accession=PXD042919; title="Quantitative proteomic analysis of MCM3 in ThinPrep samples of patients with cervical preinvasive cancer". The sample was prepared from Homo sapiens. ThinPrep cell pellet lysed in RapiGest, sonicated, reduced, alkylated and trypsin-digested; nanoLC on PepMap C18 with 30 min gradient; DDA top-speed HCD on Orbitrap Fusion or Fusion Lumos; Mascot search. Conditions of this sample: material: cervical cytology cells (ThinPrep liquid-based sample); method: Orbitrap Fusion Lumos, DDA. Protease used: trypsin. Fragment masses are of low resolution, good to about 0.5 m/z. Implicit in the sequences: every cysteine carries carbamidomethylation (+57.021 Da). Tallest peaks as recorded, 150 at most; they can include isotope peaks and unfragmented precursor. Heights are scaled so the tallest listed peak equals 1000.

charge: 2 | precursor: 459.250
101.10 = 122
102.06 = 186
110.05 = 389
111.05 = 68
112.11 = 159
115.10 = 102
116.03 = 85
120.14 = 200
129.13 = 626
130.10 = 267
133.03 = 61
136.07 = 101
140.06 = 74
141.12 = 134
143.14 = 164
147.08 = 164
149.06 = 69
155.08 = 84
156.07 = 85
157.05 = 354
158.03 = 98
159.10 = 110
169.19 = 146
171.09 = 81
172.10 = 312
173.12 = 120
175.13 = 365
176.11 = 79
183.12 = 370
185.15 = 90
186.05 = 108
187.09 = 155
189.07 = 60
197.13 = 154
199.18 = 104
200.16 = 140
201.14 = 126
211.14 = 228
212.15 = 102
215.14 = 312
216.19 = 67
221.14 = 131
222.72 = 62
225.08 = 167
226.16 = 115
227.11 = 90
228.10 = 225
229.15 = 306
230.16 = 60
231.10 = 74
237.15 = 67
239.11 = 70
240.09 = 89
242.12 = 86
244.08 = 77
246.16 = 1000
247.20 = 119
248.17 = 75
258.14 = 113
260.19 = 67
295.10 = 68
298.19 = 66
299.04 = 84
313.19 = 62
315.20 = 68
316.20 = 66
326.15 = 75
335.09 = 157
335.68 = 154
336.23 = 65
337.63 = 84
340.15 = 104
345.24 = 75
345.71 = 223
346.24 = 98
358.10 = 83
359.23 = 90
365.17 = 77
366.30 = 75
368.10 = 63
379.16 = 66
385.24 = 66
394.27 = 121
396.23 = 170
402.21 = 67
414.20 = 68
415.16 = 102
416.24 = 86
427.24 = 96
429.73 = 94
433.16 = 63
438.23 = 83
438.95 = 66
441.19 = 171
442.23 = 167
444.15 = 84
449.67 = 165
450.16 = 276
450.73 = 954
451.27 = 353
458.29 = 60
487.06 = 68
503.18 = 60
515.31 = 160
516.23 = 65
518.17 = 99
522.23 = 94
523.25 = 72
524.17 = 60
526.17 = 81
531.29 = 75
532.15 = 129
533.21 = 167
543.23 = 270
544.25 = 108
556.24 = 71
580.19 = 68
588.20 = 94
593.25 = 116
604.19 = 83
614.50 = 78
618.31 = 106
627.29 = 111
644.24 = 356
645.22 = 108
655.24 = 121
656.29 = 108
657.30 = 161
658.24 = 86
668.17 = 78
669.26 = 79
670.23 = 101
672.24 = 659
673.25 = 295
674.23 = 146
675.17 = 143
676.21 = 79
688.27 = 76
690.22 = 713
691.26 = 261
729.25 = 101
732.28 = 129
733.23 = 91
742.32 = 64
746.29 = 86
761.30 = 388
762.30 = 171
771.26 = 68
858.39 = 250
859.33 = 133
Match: RAPAFE[Methyl]GR
Conf.: 45%
Next best: RAPAFEGR[Methyl] (35%)
Localization is not certain.
Measured neutral mass: 916.485 Da
Explained peaks (first sequence):
129.13 → a1
157.05 → y1-H2O
175.13 → y1
200.16 → a2
211.14 → b2-NH3
228.10 → b2
358.10 → y3-NH3
379.16 → b4-NH3
396.23 → b4
450.73 → precursor-H2O(2+)
522.23 → y4
543.23 → b5
544.25 → b5 iso1
593.25 → y5
669.26 → b6-NH3
690.22 → y6
691.26 → y6 iso1
761.30 → y7
762.30 → y7 iso1